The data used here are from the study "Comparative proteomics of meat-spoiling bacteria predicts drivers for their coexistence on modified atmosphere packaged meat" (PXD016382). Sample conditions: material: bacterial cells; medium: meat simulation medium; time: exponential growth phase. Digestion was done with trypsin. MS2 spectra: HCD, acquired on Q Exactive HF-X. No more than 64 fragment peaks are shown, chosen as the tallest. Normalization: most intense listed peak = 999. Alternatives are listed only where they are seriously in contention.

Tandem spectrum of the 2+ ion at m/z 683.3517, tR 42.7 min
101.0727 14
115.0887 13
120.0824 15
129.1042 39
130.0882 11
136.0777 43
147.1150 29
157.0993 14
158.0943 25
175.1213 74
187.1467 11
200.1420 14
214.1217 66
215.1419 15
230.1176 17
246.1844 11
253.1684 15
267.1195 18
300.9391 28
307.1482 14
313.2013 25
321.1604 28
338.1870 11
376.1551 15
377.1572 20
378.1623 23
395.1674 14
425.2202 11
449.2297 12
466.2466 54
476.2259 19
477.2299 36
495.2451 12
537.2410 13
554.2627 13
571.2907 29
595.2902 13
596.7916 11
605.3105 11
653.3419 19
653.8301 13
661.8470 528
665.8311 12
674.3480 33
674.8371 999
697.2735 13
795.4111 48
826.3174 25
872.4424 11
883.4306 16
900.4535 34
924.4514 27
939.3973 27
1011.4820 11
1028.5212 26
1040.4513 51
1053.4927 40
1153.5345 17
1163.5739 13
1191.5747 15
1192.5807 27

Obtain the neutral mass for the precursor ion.
Using (m/z − 1.00728) × 2, the mass is 1364.689 Da.

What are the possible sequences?
[Carbamyl]-LREEISEQYR - 90%

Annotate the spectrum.
| m/z | ion |
|---|---|
| 101.0727 | imm. Q |
| 129.1042 | a1+ |
| 136.0777 | imm. Y |
| 157.0993 | b1+ |
| 158.0943 | y1-NH3+ |
| 175.1213 | y1+ |
| 313.2013 | b2+ |
| 321.1604 | y2-NH3+ |
| 338.1870 | y2+ |
| 425.2202 | b3-NH3+ |
| 466.2466 | y3+ |
| 554.2627 | b4-NH3+ |
| 571.2907 | b4+ |
| 595.2902 | y4+ |
| 596.7916 | y9-NH3++ |
| 605.3105 | y9++ |
| 674.3480 | precursor-H2O++ |
| 674.8371 | precursor-NH3++ |
| 795.4111 | y6+ |
| 883.4306 | b7-NH3+ |
| 900.4535 | b7+ |
| 924.4514 | y7+ |
| 1011.4820 | b8-NH3+ |
| 1028.5212 | b8+ |
| 1053.4927 | y8+ |
| 1191.5747 | b9+ |
| 1192.5807 | y9-NH3+ |

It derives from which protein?
Formate acetyltransferase (pflB, A0AAW8RFT6, Carnobacterium divergens), residues 208 to 217 (not unique: other genes encoding it, 1).

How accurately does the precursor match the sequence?
Calculated m/z 683.3415 implies an error of +14.9 ppm.

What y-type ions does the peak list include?
y1, y2, y3, y4, y6, y7, y8 and y9.

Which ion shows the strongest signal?
At m/z 674.8371 the ion is precursor-NH3++, which denotes the whole peptide after loss of ammonia.